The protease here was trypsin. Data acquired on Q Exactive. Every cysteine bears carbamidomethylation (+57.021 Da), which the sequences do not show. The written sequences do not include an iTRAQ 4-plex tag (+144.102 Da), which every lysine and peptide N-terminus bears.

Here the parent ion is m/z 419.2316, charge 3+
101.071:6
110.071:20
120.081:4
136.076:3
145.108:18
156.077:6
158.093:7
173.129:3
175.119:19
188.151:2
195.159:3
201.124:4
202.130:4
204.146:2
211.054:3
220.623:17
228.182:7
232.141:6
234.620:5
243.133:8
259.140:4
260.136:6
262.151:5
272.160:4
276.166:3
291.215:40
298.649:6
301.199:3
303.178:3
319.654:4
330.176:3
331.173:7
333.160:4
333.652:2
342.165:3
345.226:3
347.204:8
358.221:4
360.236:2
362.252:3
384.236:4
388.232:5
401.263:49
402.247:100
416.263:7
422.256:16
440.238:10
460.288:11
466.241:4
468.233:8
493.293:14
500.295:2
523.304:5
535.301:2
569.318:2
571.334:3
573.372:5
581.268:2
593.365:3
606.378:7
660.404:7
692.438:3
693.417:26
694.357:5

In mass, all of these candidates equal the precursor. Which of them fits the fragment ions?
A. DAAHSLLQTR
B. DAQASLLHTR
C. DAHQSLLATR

Best fit: C
Count the b and y ions that match: 4 for A, 4 for B and 12 for C.

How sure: 0.99
Assignments: y1+ = 175.119, y2+ = 276.166, y3+ = 347.204, y4+ = 460.288, y5+ = 573.372, y6+ = 660.404, b1+ = 260.136, b2+ = 331.173, b3+ = 468.233, b3++ = 234.620, b4++ = 298.649, b5++ = 342.165, y1-NH3+ = 158.093, y2-NH3+ = 259.140, y3-NH3+ = 330.176, b5-H2O++ = 333.160, b5-NH3++ = 333.652, a1+ = 232.141, a2+ = 303.178, a3+ = 440.238, internal-HQSL = 466.241, imm Q = 101.071, imm H = 110.071, whole tag = 145.108